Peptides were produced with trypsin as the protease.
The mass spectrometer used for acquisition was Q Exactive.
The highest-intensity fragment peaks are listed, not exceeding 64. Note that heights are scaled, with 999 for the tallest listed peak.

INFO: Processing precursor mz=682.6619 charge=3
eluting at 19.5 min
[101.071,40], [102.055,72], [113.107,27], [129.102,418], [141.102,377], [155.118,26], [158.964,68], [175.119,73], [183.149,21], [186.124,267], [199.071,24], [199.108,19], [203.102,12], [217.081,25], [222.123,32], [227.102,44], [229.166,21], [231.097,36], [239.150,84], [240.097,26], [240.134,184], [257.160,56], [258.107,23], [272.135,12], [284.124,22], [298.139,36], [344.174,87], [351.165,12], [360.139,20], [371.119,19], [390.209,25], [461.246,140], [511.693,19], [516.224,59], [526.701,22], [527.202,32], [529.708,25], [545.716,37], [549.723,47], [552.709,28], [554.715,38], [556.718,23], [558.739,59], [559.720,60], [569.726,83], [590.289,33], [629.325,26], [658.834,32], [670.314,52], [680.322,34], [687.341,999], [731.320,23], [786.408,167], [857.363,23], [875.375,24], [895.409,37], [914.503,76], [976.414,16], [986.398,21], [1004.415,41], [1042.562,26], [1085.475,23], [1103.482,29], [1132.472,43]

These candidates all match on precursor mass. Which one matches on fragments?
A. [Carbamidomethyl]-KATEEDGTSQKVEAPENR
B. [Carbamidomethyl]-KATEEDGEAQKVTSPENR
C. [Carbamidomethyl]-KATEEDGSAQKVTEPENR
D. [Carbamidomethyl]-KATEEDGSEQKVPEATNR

Best fit: D

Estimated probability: 0.85
Assigned peaks: 175.119 (y(1) +R) | 390.209 (y(3) +TN) | 461.246 (y(4) +A) | 590.289 (y(5) +E) | 687.341 (y(6) +P) | 344.174 (y(6)(2+)) | 786.408 (y(7) +V) | 914.503 (y(8) +K) | 1042.562 (y(9) +Q) | 895.409 (y(16)(2+)) | 186.124 (b(1) +[Carbamidomethyl]-K) | 257.160 (b(2) +A) | 731.320 (b(6)) | 875.375 (b(8) +GS) | 1004.415 (b(9) +E) | 1132.472 (b(10) +Q) | 680.322 (b(12)(2+) +KV) | 272.135 (y(2)-NH3) | 222.123 (y(4)-H2O(2+)) | 670.314 (y(6)-NH3) | 239.150 (b(2)-H2O) | 240.134 (b(2)-NH3) | 857.363 (b(8)-H2O) | 986.398 (b(9)-H2O) | 229.166 (a(2)) | 976.414 (a(9)) | 199.071 (int SE-H2O) | 199.108 (int PE-CO) | 203.102 (int TE-CO) | 217.081 (int SE) | 227.102 (int PE) | 231.097 (int TE) | 240.097 (int EQ-H2O) | 258.107 (int EQ) | 298.139 (int PEA) | 360.139 (int TEE) | 101.071 (imm. Q) | 102.055 (imm. E)